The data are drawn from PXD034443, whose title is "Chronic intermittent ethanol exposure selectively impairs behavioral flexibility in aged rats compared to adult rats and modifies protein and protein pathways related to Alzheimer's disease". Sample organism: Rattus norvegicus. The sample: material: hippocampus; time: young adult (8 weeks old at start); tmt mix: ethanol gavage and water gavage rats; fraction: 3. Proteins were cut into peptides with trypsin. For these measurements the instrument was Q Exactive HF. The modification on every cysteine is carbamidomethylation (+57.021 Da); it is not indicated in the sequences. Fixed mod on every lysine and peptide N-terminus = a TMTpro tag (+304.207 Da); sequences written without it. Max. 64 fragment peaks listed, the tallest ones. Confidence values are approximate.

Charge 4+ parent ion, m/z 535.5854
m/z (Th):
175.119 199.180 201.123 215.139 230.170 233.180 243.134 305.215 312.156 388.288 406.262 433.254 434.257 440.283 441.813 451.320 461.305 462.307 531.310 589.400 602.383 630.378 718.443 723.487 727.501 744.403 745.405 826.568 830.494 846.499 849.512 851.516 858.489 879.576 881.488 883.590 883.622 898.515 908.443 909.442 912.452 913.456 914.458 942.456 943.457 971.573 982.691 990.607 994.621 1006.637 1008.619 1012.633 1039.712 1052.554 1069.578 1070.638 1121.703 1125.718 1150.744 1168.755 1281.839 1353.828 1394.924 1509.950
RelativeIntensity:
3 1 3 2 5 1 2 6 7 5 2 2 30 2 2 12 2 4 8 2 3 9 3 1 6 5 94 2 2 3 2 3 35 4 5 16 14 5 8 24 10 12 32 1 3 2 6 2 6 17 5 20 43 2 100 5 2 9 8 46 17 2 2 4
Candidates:
1) EPVDIIEGVKK (prob. 0.99)
Elemental formula: C79[13C]21H170N16[15N]6O27
Monoisotopic mass: 2138.3132 Da
Precursor mass error: -0.3 ppm
Share of listed intensity explained: 51%
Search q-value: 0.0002
Precursor neutral mass: 2138.312 Da
Order taken from the database: none
Peak identities: 215.139: internal IE-CO, 243.134: internal IE, 305.215: whole tag, 312.156: internal PVD, 406.262: a1, 434.257: b1, 451.320: y1, 531.310: b2, 589.400: internal GVK, 602.383: a3, 630.378: b3, 718.443: internal EGVK, 745.405: b4, 830.494: a5, 858.489: b5, 883.622: y2, 971.573: b6, 982.691: y3, 1039.712: y4, 1150.744: y5-H2O, 1168.755: y5, 1281.839: y6, 1394.924: y7, 1509.950: y8